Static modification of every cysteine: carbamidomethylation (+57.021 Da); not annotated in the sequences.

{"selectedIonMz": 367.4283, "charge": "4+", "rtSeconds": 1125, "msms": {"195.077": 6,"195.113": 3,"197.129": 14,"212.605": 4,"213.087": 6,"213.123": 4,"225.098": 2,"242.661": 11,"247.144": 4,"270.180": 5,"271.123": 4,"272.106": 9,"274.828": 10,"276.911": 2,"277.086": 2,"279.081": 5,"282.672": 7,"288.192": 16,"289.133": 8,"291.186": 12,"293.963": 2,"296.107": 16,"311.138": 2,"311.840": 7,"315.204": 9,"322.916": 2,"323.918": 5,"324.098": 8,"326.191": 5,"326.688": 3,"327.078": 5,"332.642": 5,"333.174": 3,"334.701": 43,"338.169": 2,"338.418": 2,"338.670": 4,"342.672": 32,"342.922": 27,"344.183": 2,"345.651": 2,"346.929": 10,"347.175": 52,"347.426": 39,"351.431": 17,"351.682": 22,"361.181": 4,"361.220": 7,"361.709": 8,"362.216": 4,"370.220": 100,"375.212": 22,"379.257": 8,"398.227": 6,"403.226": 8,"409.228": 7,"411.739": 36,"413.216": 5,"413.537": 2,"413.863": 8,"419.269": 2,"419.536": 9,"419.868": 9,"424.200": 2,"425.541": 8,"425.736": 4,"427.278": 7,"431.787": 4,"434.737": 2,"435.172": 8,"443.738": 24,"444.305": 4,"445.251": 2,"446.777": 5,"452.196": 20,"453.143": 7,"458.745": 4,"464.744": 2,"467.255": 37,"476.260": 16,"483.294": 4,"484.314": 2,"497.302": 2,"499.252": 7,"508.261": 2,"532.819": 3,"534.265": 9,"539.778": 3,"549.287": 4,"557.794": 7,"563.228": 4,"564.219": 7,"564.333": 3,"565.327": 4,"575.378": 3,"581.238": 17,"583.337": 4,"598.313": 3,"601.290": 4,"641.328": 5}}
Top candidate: KCYEM[Oxidation]ASHLRR (strong, 90%)
Chemical formula: C60H99N21O18S2
Intensity explained: 41%
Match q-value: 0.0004
Species: Homo sapiens
Precursor neutral mass: 1465.684 Da
Stretches of unproven order: K1-C2, L9-R11
Fragment matches: y3 +LRR = 444.305; y4^2 +H = 291.186; y5^2 +S = 334.701; y6^2 +A = 370.220; y7^2 +M[Oxidation] = 443.738; y8^2 +E = 508.261; b2 +KC = 289.133; b3 +Y = 452.196; b4 +E = 581.238; y3-NH3 = 427.278; y4-NH3 = 564.333; y4-NH3^2 = 282.672; y5-NH3^2 = 326.191; y6-NH3^2 = 361.709; y7-CH4SO^2 = 411.739; y7-H2O^2 = 434.737; y8-CH4SO^2 = 476.260; y8-H2O^2 = 499.252; b2-H2O = 271.123; b2-NH3 = 272.106; b3-NH3 = 435.172; b4-H2O = 563.228; a3 = 424.200; p-CH4SO^4 = 351.431; int(CYE) = 453.143; p-CH4SO^4 M+1 = 351.682

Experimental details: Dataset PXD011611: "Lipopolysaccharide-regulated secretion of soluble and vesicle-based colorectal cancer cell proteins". The sample was prepared from Homo sapiens. Recorded for this sample: health: colorectal cancer. Digestion enzyme: trypsin. Acquisition: HCD on Q Exactive.